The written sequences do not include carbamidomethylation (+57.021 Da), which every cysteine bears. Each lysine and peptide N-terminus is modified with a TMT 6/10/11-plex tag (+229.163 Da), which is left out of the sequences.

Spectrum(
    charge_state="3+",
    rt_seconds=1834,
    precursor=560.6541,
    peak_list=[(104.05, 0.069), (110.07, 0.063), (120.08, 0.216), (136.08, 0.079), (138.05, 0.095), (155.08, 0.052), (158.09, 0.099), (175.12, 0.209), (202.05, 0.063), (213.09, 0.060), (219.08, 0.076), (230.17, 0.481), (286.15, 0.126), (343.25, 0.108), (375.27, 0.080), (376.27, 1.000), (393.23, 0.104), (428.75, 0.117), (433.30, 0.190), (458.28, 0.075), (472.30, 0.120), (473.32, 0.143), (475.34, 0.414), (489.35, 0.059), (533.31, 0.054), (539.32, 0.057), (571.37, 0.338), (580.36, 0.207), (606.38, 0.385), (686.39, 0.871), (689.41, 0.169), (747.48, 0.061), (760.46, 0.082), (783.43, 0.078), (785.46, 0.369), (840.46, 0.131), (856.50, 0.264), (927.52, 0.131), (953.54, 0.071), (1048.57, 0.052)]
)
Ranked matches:
1. EVLDVAAM(ox)MVK [0.95]
Modified residues: oxidation on M8 | Theoretical neutral mass: 1678.9403 Da | Error: +0.1 ppm | Source protein: Methionine aminopeptidase 1 (METAP1, Q5ZIM5) | Position in protein: 148-158 | Organism: Gallus gallus | Observed mass: 1678.940 Da | Stretches of unproven order: E1-V2
Ion assignments: 376.27 [y1], 686.39 [b4], 230.17 [intact tag], 475.34 [y2], 606.38 [y3], 785.46 [b5], 571.37 [b3], 856.50 [b6], 689.41 [y4-CH4SO], 927.52 [b7], 219.08 [AM(ox) internal], 458.28 [b2], 104.05 [Imm-M], 539.32 [precursor-CH4SO+++]

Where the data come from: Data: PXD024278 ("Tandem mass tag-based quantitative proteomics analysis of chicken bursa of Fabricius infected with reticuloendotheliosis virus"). Source organism: Gallus gallus. Sample conditions: strain: specific-pathogen-free chicken; material: bursa of Fabricius; fraction: 5. The digesting enzyme was trypsin. Measured on Q Exactive Plus (HCD).